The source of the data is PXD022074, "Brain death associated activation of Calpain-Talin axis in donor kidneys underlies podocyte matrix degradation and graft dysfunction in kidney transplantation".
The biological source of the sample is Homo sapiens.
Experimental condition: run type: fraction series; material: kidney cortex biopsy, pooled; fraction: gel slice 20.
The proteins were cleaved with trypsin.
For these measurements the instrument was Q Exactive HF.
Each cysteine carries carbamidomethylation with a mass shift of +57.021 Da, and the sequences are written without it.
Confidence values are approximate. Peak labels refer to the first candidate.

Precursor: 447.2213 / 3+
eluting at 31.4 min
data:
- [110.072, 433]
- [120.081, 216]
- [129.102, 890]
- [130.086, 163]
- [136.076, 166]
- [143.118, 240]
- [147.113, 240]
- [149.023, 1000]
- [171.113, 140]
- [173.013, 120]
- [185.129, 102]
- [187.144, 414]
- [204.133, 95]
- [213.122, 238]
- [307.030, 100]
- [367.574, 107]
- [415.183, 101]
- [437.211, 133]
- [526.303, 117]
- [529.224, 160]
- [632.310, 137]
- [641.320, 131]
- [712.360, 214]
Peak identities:
147.11  y1 +K
526.30  y4 +LHE
641.32  y5 +D
712.36  y6 +A
213.12  b2 +(+26.02)-VS
415.18  b4 +SD
529.22  b5 +N
129.10  y1-H2O
130.09  y1-NH3
185.13  a2
437.21  ADLH internal
110.07  imm. H
Peptide: (+26.02)-VSSDNVADLHEK, good
PTMs: an acetaldehyde adduct on the N-terminus | Theoretical neutral mass: 1338.6416 Da | Precursor error: +0.4 ppm | Explained intensity: 52% | Bond coverage: 7 of 11 | Protein match: Proteasome subunit beta type-5 (PSMB5, P28074) | Species: Homo sapiens | Observed mass: 1338.642 Da | Order not fixed by the main ion series: V1-S2, S3-D4, L9-E11